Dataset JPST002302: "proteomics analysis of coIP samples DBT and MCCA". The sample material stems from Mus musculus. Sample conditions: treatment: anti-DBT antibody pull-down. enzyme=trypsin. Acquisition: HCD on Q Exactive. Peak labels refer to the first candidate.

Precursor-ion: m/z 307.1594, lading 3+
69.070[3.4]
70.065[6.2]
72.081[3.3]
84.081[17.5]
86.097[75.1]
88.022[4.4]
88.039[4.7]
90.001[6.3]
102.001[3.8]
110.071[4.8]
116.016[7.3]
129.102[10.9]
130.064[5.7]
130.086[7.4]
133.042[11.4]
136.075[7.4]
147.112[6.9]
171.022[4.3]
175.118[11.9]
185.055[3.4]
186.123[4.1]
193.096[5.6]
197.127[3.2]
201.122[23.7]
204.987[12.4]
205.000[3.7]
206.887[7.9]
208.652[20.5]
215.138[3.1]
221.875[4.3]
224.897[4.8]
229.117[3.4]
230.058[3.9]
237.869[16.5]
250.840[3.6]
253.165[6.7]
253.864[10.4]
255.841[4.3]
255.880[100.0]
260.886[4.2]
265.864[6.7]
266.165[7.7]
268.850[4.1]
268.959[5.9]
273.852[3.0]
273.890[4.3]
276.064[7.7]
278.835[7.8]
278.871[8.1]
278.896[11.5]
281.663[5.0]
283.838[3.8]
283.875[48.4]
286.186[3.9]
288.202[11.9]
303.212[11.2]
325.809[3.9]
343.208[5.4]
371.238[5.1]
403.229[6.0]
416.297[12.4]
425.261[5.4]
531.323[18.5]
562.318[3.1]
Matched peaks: 84.081 is immonium K-NH3, 86.097 is immonium L/I, 88.039 is immonium D, 129.102 is y_1-H2O, 130.086 is y_1-NH3, 133.042 is a_1, 147.112 is y_1, 208.652 is y_3^2+, 266.165 is y_4^2+, 276.064 is b_2, 286.186 is y_2-NH3, 303.212 is y_2, 416.297 is y_3, 531.323 is y_4
Top candidate: C[Carbamidomethyl]DIDIRK 99%
Mods: carbamidomethylation on C1
Formula: C37H66N12O13S
Theoretical neutral mass: 918.4593 Da
Precursor mass error: -3.2 ppm
Intensity explained: 33%
Bond coverage: 5 of 6
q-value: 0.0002
Measured neutral mass: 918.456 Da
Order not fixed by the main ion series: C1-D2